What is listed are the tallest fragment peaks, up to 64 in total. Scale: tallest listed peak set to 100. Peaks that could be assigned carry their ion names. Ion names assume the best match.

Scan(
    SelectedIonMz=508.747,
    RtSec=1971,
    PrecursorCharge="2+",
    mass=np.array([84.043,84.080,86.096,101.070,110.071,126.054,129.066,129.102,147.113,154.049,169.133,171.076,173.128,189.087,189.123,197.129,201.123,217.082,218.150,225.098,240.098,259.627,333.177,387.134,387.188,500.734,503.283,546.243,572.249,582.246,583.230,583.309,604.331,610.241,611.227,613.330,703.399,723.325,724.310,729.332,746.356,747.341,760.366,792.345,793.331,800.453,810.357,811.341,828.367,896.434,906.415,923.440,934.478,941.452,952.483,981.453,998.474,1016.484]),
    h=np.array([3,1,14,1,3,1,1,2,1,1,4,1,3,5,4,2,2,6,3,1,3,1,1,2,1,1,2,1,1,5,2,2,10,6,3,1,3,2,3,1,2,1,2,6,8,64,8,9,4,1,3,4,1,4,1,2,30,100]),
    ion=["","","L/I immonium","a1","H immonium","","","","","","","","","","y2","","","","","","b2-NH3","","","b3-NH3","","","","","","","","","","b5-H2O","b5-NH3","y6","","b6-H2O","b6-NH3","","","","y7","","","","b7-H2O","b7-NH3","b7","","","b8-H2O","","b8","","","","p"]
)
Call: QQM(+15.99)SHLSLG - 0.99
PTMs: oxidation on M3
Elemental formula: C41H69N13O15S
Monoisotopic mass: 1015.4757 Da
Explained intensity: 48%
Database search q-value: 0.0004
Protein match: RNA-binding motif, single-stranded-interacting protein 1 (RBMS1, P29558)
Protein's organism: Homo sapiens
Order taken from the database: S4-S7

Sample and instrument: Derived from Homo sapiens. Sample details: run type: fraction series; strain: SK-N-MC expressing HLA-A*02:01; material: cells; health: Ewing sarcoma; treatment: untreated; extract: HLA class I peptides (bb7.2 immunoprecipitation); fraction: 6. Protease: none. Mass spectrometer used: Orbitrap Fusion.